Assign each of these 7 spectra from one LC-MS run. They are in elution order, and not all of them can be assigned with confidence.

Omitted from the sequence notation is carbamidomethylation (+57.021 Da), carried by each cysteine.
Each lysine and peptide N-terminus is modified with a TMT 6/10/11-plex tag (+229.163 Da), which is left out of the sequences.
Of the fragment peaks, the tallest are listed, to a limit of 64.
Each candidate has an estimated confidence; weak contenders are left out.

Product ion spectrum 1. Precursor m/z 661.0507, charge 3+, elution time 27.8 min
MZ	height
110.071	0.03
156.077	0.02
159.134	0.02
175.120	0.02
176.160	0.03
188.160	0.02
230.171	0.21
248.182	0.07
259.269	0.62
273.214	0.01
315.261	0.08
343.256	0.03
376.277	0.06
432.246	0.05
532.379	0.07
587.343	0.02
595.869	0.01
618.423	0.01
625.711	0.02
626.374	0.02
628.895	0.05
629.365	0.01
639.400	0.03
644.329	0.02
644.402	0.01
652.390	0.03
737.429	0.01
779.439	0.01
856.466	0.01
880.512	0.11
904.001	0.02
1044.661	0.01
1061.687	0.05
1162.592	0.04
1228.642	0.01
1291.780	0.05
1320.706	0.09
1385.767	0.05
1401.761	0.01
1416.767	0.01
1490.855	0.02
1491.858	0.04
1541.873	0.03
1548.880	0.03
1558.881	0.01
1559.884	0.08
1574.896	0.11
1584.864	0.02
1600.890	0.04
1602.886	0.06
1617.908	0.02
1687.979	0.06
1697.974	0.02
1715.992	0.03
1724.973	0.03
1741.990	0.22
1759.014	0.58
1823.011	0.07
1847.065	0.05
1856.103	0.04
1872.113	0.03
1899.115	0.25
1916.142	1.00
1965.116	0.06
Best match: LM[+15.9949]AETEKGDRK (confidence 90%)
Molecular formula: C76[13C]12H152N19[15N]3O26S
Backbone bonds with an ion: 7 of 10
Measured neutral mass: 1980.130 Da
Labelled peaks: {"intact tag": 230.171, "a1": 315.261, "b1": 343.256, "y1": 376.277, "y2": 532.379, "y6++": 595.869, "b4-CH4SO": 626.374, "y9-H2O++": 737.429, "b6-CH4SO": 856.466, "y5-NH3": 1044.661, "y5": 1061.687, "y7": 1291.780, "b9-CH4SO": 1385.767, "y9": 1491.858, "b10-CH4SO": 1541.873, "y10-CH4SO": 1574.896}

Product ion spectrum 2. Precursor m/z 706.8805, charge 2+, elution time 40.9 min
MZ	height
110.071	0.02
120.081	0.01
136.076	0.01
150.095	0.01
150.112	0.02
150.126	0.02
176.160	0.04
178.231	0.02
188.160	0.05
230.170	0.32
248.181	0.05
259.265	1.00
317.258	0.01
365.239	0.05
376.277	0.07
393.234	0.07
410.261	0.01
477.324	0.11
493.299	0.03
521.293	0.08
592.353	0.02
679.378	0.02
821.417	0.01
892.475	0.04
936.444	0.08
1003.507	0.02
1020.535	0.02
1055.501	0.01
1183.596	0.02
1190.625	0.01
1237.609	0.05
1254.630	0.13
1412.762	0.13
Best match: YQWNDTK (confidence 99%)
Molecular formula: C59[13C]8H99N13[15N]2O18
Backbone bonds with an ion: 5 of 6
Measured neutral mass: 1411.746 Da
Labelled peaks: {"immonium Y": 136.076, "intact tag": 230.170, "a1": 365.239, "y1": 376.277, "b1": 393.234, "y2": 477.324, "a2": 493.299, "b2": 521.293, "y3": 592.353, "a3": 679.378, "b4": 821.417, "y5": 892.475, "b5": 936.444, "y6-NH3": 1003.507, "y6": 1020.535, "precursor": 1412.762}

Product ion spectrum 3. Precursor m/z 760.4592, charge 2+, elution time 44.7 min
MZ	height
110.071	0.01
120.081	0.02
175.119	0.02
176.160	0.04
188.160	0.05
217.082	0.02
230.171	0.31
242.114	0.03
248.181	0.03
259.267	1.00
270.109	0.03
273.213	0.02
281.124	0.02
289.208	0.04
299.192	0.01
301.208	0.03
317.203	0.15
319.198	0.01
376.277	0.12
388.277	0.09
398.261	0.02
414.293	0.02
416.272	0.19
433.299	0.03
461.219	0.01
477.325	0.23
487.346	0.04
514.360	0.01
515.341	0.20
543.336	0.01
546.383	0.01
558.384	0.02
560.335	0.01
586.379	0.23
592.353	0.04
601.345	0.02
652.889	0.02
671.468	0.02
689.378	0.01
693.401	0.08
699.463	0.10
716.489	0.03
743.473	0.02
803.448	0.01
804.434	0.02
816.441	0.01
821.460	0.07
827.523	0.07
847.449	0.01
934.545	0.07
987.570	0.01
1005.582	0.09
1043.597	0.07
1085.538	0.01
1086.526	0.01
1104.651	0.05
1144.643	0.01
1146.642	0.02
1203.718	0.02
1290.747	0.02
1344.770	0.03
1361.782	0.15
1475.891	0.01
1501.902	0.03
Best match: AIETATSQIK (confidence 60%)
Measured neutral mass: 1518.904 Da
Labelled peaks: {"intact tag": 230.171, "a1": 273.213, "b1": 301.208, "y1": 376.277, "b2": 414.293, "a3": 515.341, "b3": 543.336, "b9": 1144.643}

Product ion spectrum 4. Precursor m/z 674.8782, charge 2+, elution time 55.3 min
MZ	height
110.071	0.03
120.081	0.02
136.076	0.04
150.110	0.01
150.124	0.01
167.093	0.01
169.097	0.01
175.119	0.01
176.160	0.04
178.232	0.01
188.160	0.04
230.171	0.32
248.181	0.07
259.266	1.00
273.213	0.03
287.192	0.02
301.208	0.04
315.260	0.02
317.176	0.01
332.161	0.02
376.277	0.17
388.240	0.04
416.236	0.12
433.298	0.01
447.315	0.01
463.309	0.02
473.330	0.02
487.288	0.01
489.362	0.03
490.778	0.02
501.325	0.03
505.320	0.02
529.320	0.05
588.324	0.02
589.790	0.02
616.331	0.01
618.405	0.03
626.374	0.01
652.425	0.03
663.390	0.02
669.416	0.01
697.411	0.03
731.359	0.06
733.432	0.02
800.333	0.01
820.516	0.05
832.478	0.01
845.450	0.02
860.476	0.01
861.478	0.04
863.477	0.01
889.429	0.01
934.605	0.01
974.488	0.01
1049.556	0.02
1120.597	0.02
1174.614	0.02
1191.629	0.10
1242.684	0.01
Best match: AWEDLEK (confidence 90%)
Molecular formula: C56[13C]8H99N11[15N]2O18
Backbone bonds with an ion: 6 of 6
Measured neutral mass: 1347.742 Da
Labelled peaks: {"intact tag": 230.171, "a1": 273.213, "b1": 301.208, "y1": 376.277, "b2": 487.288, "y2": 505.320, "b3": 616.331, "y3": 618.405, "b4": 731.359, "y4": 733.432, "y5-NH3": 845.450}

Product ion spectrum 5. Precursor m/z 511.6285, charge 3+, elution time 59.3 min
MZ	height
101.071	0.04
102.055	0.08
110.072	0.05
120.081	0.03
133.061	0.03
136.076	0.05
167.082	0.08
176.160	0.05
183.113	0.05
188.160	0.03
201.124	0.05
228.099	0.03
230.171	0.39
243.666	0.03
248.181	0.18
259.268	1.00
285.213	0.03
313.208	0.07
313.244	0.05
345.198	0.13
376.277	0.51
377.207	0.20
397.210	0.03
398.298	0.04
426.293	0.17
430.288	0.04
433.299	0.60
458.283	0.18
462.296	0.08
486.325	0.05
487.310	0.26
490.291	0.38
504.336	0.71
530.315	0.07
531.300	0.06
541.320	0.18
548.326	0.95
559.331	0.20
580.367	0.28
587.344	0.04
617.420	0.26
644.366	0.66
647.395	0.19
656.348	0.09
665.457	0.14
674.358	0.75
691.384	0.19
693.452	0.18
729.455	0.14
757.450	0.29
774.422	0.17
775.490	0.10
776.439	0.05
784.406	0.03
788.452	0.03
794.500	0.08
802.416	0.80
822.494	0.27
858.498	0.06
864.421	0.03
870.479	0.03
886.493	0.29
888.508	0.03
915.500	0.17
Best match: M[+15.9949]LPGLEVDGK (confidence 99%)
Molecular formula: C62[13C]8H119N13[15N]2O20S
Backbone bonds with an ion: 9 of 9
Measured neutral mass: 1531.864 Da
Labelled peaks: {"immonium E": 102.055, "intact tag": 230.171, "y1": 376.277, "b1": 377.207, "PGLE internal": 397.210, "b2-CH4SO": 426.293, "y2": 433.299, "a2": 462.296, "b2": 490.291, "y3-H2O": 530.315, "y3-NH3": 531.300, "y3": 548.326, "b4-CH4SO": 580.367, "b3": 587.344, "b4": 644.366, "y4": 647.395, "b5-CH4SO": 693.452, "a5": 729.455, "b5": 757.450, "y5": 776.439, "b6-CH4SO": 822.494, "a6": 858.498, "b6": 886.493}

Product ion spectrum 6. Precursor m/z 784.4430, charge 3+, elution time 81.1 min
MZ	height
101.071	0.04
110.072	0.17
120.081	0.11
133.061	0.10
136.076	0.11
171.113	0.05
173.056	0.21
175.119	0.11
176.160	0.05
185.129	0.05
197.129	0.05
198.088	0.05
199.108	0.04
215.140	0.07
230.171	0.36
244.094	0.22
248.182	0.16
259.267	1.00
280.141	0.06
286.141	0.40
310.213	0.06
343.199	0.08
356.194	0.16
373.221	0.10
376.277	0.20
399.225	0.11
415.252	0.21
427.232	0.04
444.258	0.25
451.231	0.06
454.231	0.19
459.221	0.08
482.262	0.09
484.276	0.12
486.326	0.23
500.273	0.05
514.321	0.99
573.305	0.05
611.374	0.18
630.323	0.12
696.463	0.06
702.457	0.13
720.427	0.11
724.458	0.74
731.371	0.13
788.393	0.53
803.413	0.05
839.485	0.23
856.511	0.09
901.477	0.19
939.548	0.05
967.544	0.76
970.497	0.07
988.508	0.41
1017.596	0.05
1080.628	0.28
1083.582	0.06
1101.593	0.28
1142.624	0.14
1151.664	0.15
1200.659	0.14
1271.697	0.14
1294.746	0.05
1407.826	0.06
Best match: ANVPLDQIAVLSIGTGEAPTR (confidence 99%)
Molecular formula: C100[13C]4H176N27[15N]O33
Backbone bonds with an ion: 18 of 20
Measured neutral mass: 2350.307 Da
Labelled peaks: {"immonium Q": 101.071, "AV internal": 171.113, "y1": 175.119, "IA internal": 185.129, "VP internal": 197.129, "PT internal": 199.108, "intact tag": 230.171, "DQ internal": 244.094, "VPL internal": 310.213, "y3-NH3": 356.194, "y3": 373.221, "b2": 415.252, "y4-NH3": 427.232, "y4": 444.258, "PLDQ internal": 454.231, "a3": 486.326, "b3": 514.321, "y5": 573.305, "b4": 611.374, "y6": 630.323, "a5": 696.463, "b5": 724.458, "y7": 731.371, "y8": 788.393, "b6": 839.485, "y9": 901.477, "a7": 939.548, "b7": 967.544, "y10-H2O": 970.497, "y10": 988.508, "b8": 1080.628, "y11-H2O": 1083.582, "y11": 1101.593, "b9": 1151.664, "y12": 1200.659, "y13": 1271.697}

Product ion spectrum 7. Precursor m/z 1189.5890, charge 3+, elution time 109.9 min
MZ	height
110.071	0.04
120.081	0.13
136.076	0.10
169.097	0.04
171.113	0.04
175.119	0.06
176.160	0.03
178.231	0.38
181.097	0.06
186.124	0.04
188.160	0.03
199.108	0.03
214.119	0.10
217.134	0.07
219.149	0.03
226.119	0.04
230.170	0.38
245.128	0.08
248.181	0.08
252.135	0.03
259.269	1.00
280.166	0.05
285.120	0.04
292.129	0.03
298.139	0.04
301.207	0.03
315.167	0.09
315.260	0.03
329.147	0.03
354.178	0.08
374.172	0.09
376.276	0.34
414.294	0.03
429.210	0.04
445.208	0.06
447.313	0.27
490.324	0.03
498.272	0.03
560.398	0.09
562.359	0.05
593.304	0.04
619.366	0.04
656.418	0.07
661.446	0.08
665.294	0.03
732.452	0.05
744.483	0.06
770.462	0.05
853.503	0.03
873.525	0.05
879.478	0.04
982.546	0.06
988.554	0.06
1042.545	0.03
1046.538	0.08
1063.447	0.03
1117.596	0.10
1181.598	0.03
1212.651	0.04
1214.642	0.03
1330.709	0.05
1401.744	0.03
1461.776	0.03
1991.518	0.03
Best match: ALLENM[+15.9949]EPAEFGGEM[+15.9949]IDFVGLYESTWK (confidence 90%)
Molecular formula: C156[13C]8H246N32[15N]2O50S2
Backbone bonds with an ion: 11 of 26
Measured neutral mass: 3565.745 Da
Labelled peaks: {"immonium F": 120.081, "immonium Y": 136.076, "intact tag": 230.170, "b1": 301.207, "y1": 376.276, "b2": 414.294, "y2": 562.359, "b4": 656.418, "b5": 770.462, "b6-CH4SO": 853.503, "y5": 879.478, "b7-CH4SO": 982.546, "y6": 1042.545, "b7": 1046.538, "y8": 1212.651, "b9": 1214.642}

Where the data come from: Sample from Bacillus subtilis PY79. Sample conditions: strain: PY79; material: mature spores; extract: high pH reversed-phase peptide fraction; fraction: 4. Peptides were generated by digestion with trypsin. The instrument in this experiment was Orbitrap Fusion.